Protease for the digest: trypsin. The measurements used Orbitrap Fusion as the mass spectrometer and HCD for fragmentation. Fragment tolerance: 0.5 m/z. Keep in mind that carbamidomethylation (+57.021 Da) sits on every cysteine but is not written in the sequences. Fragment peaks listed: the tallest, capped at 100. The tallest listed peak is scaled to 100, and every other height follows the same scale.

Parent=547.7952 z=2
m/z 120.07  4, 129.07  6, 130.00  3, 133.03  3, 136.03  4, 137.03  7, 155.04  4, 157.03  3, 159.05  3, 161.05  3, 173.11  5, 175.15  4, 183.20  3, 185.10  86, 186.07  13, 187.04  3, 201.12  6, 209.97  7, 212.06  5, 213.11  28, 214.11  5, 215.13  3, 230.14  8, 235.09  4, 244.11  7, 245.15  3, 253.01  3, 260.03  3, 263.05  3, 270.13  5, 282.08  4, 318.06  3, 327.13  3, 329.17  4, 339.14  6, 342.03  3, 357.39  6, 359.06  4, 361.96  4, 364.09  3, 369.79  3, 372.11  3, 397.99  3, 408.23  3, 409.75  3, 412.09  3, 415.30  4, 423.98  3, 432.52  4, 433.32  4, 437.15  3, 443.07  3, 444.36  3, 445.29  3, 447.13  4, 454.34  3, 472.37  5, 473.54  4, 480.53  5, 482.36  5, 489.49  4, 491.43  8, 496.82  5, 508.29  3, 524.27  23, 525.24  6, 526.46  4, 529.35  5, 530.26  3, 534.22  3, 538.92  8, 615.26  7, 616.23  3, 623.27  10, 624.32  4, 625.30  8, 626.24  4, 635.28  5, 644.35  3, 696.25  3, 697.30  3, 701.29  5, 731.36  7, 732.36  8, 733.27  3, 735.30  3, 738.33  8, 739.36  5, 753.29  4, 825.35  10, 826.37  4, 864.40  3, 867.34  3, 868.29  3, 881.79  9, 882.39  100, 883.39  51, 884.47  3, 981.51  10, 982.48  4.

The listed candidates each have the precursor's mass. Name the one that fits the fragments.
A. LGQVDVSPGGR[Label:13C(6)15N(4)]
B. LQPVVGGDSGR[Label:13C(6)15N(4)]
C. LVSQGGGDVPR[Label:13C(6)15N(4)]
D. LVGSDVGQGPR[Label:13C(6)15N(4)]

(D)
Matched ions (b and y): 5 for A, 6 for B, 7 for C and 16 for D.

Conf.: confident, 99%
Assigned peaks: 282.08 [y2], 524.27 [y5], 623.27 [y6], 825.35 [y8], 882.39 [y9], 981.51 [y10], 213.11 [b2], 270.13 [b3], 864.40 [y9-H2O], 329.17 [a4], 185.10 [y1 or a2], 525.24 [y5 M+1], 624.32 [y6 M+1], 826.37 [y8 M+1], 883.39 [y9 M+1], 982.48 [y10 M+1]